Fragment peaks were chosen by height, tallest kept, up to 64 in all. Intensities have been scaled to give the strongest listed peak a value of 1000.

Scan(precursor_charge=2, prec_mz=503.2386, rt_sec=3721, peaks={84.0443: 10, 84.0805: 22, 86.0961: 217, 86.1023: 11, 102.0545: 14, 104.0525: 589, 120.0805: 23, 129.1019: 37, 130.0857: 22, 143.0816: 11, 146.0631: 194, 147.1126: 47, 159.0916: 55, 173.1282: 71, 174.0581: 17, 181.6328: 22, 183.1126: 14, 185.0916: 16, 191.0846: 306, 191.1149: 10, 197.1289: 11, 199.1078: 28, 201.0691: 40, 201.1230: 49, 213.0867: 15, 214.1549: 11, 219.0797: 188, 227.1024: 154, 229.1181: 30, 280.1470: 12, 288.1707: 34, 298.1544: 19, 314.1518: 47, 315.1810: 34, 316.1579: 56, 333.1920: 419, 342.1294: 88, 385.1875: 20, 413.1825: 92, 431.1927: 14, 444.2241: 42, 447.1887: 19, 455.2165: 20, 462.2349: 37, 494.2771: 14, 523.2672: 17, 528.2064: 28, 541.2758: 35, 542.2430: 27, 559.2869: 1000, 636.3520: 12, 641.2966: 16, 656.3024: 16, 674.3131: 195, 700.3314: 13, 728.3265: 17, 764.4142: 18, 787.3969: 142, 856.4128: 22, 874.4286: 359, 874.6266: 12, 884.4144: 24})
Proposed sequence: MSIDPEWK
Match confidence: 0.99
Mods: none; Molecular formula: C45H68N10O14S; Calculated mass: 1004.4637 Da; Mass error: -1.1 ppm; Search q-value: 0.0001; Measured neutral mass: 1004.463 Da; Order not fixed by the main ion series: none
Identified fragments:
84.04: immonium E-H2O
84.08: immonium K-NH3
86.10: immonium L/I
102.05: immonium E
104.05: immonium M
129.10: y(1)-H2O
130.09: y(1)-NH3
147.11: y(1)
159.09: immonium W
173.13: internal SI-CO
183.11: internal SI-H2O
185.09: internal DP-CO
191.08: a(2)
199.11: internal PE-CO
201.07: b(2)-H2O
201.12: internal SI
213.09: internal DP
219.08: b(2)
227.10: internal PE
229.12: internal ID
280.15: y(4)++
314.15: b(3)-H2O
315.18: y(2)-H2O
333.19: y(2)
342.13: internal DPE
413.18: internal PEW
444.22: y(3)-H2O
447.19: b(4)
455.22: internal IDPE
462.23: y(3)
528.21: internal DPEW
541.28: y(4)-H2O
559.29: y(4)
656.30: y(5)-H2O
674.31: y(5)
787.40: y(6)
856.41: y(7)-H2O
874.43: y(7)

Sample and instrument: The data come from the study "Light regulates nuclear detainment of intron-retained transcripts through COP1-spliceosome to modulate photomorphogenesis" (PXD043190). Taxon: Arabidopsis thaliana. The sample: genotype: DCS1 overexpression (YFP tag); treatment: immunoprecipitation bait DCS1 (YFP tag). Digestion: trypsin. Fragmentation: HCD; instrument: Orbitrap Fusion.